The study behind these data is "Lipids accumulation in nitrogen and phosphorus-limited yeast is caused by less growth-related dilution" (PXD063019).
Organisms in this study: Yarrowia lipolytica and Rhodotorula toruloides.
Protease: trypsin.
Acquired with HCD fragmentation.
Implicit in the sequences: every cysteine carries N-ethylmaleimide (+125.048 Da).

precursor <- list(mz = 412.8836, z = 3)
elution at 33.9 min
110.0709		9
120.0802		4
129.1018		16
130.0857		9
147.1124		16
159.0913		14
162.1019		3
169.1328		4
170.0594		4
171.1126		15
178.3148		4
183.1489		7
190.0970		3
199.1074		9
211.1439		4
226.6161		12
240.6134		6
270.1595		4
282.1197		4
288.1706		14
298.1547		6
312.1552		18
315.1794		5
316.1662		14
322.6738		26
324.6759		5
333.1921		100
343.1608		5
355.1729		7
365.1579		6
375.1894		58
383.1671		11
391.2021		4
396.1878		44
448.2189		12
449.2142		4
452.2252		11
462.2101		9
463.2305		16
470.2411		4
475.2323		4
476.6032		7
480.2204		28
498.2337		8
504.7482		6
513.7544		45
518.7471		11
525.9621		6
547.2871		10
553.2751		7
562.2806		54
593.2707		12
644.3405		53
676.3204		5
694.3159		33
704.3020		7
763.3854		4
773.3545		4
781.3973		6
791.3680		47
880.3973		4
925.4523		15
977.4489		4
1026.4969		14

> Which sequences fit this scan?
IPTGSHPVDWK
Match probability: 99%
Next best: n/a

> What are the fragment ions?
110.0709 imm(H); 129.1018 y1-H2O; 130.0857 y1-NH3; 147.1124 y1; 159.0913 imm(W); 171.1126 int. PT-CO; 183.1489 a2; 199.1074 int. PT; 211.1439 b2; 282.1197 int. GSH; 312.1552 int. PVD; 315.1794 y2-H2O; 316.1662 y2-NH3; 322.6738 y5++; 333.1921 y2; 343.1608 int. PTGS; 375.1894 y10+++; 383.1671 int. TGSH; 391.2021 y6++; 448.2189 y3; 449.2142 int. HPVD; 463.2305 y8++; 480.2204 int. PTGSH; 498.2337 int. PVDW; 504.7482 y9-H2O++; 513.7544 y9++; 547.2871 y4; 553.2751 y10-H2O++; 562.2806 y10++; 644.3405 y5; 763.3854 y6-H2O; 781.3973 y6; 925.4523 y8; 1026.4969 y9